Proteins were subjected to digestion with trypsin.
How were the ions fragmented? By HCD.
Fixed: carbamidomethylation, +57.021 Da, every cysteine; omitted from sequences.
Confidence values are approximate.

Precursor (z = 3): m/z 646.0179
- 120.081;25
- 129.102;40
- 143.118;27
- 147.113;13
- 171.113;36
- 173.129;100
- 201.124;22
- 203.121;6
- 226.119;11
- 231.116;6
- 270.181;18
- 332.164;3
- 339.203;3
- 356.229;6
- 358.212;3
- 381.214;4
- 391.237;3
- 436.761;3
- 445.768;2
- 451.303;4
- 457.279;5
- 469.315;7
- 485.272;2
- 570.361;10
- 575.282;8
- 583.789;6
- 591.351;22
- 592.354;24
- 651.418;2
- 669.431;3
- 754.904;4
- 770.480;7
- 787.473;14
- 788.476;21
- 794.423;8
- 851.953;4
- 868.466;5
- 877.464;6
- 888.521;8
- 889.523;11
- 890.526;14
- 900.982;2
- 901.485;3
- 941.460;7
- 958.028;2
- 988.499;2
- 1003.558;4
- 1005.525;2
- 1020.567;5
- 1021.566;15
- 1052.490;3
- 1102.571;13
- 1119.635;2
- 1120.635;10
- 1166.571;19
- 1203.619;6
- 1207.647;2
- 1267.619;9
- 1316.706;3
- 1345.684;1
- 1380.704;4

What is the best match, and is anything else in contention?
1. SILNKLTPQM[Oxidation]FQQLMK	99%

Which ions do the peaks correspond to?
173.13 a2+; 129.10 y1-H2O+; 120.08 imm F; 201.12 b2+; 1166.57 y9+; 1102.57 y9-CH4SO+; 147.11 y1+; 1267.62 y10+; 575.28 y9-NH3++; 794.42 y6+; 469.32 ILNK internal; 770.48 b7+; 941.46 y7+; 583.79 y9++; 356.23 LNK internal; 1203.62 y10-CH4SO+; 877.46 y7-CH4SO+; 868.47 y14++; 457.28 NKLT internal; 754.90 y12++; 1380.70 y11+; 1316.71 y11-CH4SO+; 1052.49 y8-NH3+; 669.43 b6+; 391.24 y3+; 1005.53 y8-CH4SO+; 651.42 b6-H2O+

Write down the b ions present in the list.
b2, b6 and b7.

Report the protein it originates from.
Eukaryotic translation initiation factor 4 gamma 1 (EIF4G1, Q04637), residues 766 to 781.